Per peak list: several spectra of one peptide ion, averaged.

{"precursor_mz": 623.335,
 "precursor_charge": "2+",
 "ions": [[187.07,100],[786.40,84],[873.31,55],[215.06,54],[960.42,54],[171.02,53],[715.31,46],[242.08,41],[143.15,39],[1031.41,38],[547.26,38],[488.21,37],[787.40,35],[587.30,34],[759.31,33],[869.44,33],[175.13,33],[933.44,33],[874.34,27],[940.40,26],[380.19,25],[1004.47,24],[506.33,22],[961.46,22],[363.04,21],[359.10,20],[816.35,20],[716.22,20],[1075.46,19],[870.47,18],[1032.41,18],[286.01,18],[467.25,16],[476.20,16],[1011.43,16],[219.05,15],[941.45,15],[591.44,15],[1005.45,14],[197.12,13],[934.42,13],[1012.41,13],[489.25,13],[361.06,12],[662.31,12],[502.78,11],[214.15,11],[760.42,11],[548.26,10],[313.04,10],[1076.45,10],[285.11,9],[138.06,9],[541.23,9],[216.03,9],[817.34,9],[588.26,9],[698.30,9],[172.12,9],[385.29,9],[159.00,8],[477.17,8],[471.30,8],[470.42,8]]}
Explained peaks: 143.15 is a2; 171.02 is b2; 175.13 is y1; 214.15 is a3; 242.08 is b3; 285.11 is a4; 313.04 is b4; 359.10 is y3; 467.25 is y8++; 488.21 is y4; 489.25 is y4 iso1; 502.78 is y9++; 587.30 is y5; 588.26 is y5 iso1; 698.30 is y6-NH3; 715.31 is y6; 716.22 is y6 iso1; 786.40 is y7; 787.40 is y7 iso1; 933.44 is y8; 934.42 is y8 iso1; 940.40 is b10-H2O; 941.45 is b10-H2O iso1; 1004.47 is y9; 1005.45 is y9 iso1; 1075.46 is y10; 1076.45 is y10 iso1
Best hit: VAAAM[Oxidation]AQVEAIR
Match confidence: secure
Modifications: oxidation on M5 | Elemental formula: C52H92N16O17S | Calculated monoisotopic mass: 1244.6547 Da | Intensity explained: 46% | Residues the ladder does not order: V1-A2, A10-I11

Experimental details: In terms of species, the sample is from Zea mays. The spectra were recorded with HCD fragmentation. Low-resolution MS/MS; allow 0.5 m/z on fragment masses.